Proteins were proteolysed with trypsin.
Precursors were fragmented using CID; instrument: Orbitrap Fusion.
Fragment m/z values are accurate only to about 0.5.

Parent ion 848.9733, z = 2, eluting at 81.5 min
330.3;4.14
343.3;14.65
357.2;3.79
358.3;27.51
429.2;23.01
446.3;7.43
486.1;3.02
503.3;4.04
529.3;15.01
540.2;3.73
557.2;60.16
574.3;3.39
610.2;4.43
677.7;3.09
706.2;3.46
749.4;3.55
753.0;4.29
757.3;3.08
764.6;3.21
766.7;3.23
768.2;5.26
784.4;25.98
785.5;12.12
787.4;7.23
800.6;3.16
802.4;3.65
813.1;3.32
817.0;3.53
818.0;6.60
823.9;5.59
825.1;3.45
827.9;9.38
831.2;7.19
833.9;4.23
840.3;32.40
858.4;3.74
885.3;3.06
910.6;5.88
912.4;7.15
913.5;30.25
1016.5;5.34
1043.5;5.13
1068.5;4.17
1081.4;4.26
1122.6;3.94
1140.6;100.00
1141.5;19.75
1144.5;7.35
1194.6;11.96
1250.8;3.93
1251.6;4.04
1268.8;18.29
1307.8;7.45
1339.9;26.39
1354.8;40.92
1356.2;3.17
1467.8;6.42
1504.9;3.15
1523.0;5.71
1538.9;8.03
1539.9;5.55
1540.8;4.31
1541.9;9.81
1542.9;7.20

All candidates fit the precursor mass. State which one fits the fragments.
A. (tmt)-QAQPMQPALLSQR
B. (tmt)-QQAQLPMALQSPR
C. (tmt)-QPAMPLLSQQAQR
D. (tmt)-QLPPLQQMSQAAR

A = (tmt)-QAQPMQPALLSQR. How many b and y ions does each candidate match? 15 for A, 7 for B, 3 for C and 3 for D.

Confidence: confident, 99%
Marked peaks:
330.3 → a1+
358.3 → b1+
429.2 → b2+
503.3 → y4+
529.3 → a3+
540.2 → b3-NH3+
557.2 → b3+
757.3 → a5+
784.4 → y7+
840.3 → prec-H2O++
912.4 → y8+
913.5 → b6+
1043.5 → y9+
1081.4 → b8+
1122.6 → y10-H2O+
1140.6 → y10+
1141.5 → y10+ 13C
1194.6 → b9+
1250.8 → y11-H2O+
1251.6 → y11-NH3+
1268.8 → y11+
1307.8 → b10+
1339.9 → y12+
1504.9 → b12-H2O+
1523.0 → b12+